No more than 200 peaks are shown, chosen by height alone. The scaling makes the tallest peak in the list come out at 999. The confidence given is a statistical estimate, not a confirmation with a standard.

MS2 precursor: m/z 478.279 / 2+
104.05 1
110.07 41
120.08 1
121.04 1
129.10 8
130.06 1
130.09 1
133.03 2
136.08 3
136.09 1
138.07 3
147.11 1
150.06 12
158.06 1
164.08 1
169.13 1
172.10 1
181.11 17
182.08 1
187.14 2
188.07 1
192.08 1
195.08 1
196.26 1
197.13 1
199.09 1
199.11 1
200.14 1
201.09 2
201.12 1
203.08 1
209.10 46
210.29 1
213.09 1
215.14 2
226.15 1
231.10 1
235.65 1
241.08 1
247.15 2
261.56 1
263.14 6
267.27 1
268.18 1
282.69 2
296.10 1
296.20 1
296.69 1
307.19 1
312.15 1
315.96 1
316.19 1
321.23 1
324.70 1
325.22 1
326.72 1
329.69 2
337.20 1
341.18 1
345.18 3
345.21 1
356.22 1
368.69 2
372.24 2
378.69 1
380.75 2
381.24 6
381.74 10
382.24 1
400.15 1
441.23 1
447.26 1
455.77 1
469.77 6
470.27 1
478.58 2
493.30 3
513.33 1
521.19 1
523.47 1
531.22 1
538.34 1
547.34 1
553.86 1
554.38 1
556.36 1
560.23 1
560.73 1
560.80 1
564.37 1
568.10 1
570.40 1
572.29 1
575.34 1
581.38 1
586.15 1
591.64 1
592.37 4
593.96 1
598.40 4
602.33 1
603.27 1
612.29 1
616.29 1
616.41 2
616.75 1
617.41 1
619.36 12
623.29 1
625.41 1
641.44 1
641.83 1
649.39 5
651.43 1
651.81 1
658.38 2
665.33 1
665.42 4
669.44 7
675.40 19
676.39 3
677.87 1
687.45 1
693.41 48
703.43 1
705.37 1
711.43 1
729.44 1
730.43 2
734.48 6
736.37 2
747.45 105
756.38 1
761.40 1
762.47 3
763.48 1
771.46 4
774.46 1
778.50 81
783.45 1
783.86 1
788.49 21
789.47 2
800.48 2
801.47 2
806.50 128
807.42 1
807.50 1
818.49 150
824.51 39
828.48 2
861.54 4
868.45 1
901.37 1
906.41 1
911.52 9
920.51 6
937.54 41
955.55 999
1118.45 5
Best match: HAKRVTIM [0.99]
Mods: none
Chemical formula: C41H74N14O10S
Calculated monoisotopic mass: 954.5433 Da
Share of listed intensity explained: 87%
Bonds covered: 7 of 7
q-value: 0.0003
Neutral mass: 954.543 Da
Assignments:
104.05: immonium M
110.07: immonium H
150.06: y1+
181.11: a2+
209.10: b2+
247.15: b4++
263.14: y2+
296.69: b5++
337.20: b3+
469.77: parent-NH3++
470.27: parent-NH3++ isotope
493.30: b4+
564.37: a5+
575.34: b5-NH3+
592.37: b5+
602.33: y5-NH3+
619.36: y5+
665.42: a6+
675.40: b6-H2O+
676.39: b6-NH3+
693.41: b6+
729.44: y6-H2O+
730.43: y6-NH3+
747.45: y6+
778.50: a7+
788.49: b7-H2O+
789.47: b7-NH3+
800.48: y7-H2O+
801.47: y7-NH3+
806.50: b7+
807.50: b7+ isotope
818.49: y7+
955.55: parent+

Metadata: The sample analysed here came from Homo sapiens. The study asks whether proteasome-catalyzed peptide cis-splicing generates HLA class I-bound HIV-1 epitopes on infected cells. HLA-I peptides were immunoprecipitated from HIV-1-infected and uninfected human cell lines (C8166 T cells and CD4.221 single HLA allele transfectants) and sequenced de novo by LC-MS/MS to find spliced viral peptides. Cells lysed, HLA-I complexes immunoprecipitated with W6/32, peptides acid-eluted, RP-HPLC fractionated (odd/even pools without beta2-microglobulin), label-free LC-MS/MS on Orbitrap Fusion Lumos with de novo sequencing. Experimental condition: strain: C8166; material: T cell line cells; treatment: uninfected; extract: HLA class I-bound peptides (W6/32 immunoprecipitation). Enzyme field: none; sample not digested. The peptides were measured on Orbitrap Fusion Lumos.